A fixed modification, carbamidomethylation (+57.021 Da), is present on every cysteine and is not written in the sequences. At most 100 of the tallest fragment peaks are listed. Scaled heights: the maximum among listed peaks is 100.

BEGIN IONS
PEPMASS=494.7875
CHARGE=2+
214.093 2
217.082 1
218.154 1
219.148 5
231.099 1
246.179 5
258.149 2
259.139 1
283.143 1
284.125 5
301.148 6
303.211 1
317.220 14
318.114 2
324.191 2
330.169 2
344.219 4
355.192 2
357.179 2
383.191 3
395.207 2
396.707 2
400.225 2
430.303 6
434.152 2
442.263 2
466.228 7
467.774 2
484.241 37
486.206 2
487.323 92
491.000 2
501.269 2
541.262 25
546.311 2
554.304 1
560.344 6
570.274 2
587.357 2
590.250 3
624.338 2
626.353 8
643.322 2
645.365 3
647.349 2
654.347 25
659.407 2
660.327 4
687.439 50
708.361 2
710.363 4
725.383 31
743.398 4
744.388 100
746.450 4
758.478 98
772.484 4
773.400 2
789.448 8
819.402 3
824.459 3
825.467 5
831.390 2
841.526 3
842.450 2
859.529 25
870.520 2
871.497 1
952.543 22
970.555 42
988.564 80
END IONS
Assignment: ETAK[Lactyl]GLAVK [90%]
PTMs: lactylation on K4
Share of listed intensity explained: 63%
Cleavages seen: 8 of 8
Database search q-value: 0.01
Protein match: ADP-ribose glycohydrolase MACROD1 (Macrod1, Q922B1)
Location: 128-136
Order not fixed by the main ion series: none
Annotation: 231.099: b2, 246.179: y2, 284.125: b3-H2O, 317.220: y3, 344.219: y6++, 430.303: y4, 442.263: internal AK[Lactyl]GL, 484.241: b4-H2O, 487.323: y5, 541.262: b5-H2O, 654.347: b6-H2O, 687.439: y6, 725.383: b7-H2O, 743.398: b7, 758.478: y7, 824.459: b8-H2O, 841.526: y8-H2O, 842.450: b8, 859.529: y8, 988.564: p

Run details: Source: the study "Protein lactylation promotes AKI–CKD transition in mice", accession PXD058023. This sample is of Mus musculus origin. Sample details: material: kidney. Proteins were cut into peptides with trypsin. The measurements were made on timsTOF Pro. The peak lists were processed by MaxQuant, which moves fragments of known charge to their 1+ m/z.